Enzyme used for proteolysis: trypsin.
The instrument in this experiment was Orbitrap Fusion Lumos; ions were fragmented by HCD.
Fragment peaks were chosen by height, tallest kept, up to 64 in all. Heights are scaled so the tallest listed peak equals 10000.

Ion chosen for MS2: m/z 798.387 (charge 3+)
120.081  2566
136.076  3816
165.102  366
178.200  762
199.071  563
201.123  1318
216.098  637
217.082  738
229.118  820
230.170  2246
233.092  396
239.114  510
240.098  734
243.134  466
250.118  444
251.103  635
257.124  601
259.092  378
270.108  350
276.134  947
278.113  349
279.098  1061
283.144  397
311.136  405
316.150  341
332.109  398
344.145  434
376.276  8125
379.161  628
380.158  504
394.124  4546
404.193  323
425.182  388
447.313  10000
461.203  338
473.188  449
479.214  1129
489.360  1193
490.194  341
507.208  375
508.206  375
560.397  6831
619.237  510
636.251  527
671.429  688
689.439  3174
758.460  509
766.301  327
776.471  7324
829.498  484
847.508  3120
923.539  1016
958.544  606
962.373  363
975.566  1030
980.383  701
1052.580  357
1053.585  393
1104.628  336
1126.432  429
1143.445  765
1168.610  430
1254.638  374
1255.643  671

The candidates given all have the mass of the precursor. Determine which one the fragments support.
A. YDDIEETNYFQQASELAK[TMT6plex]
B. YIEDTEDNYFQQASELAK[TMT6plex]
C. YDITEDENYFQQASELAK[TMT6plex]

Option: A; peptide: YDDIEETNYFQQASELAK[TMT6plex]. Ion matches (b and y): 13 for A, 9 for B and 10 for C.

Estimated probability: 99%
Annotation: y1 376.276 | y2 447.313 | y3 560.397 | y4 689.439 | y5 776.471 | y6 847.508 | y7 975.566 | b2 279.098 | b3 394.124 | b4 507.208 | b5 636.251 | b8 980.383 | b9 1143.445 | y4-H2O 671.429 | y5-H2O 758.460 | y6-H2O 829.498 | y7-NH3 958.544 | b8-H2O 962.373 | a2 251.103 | a4 479.214 | int(SE-H2O) 199.071 | int(DI-CO) 201.123 | int(TN) 216.098 | int(SE) 217.082 | int(DI) 229.118 | int(IE) 243.134 | int(NY-CO) 250.118 | int(QQ) 257.124 | int(EE) 259.092 | int(FQ) 276.134 | int(NY) 278.113 | int(YF-CO) 283.144 | int(YF) 311.136 | int(DDI) 344.145 | int(TNY) 379.161 | int(FQQ) 404.193 | int(NYF) 425.182 | int(DDIE) 473.188 | int(ETNY) 508.206 | immonium F 120.081 | immonium Y 136.076 | whole tag 230.170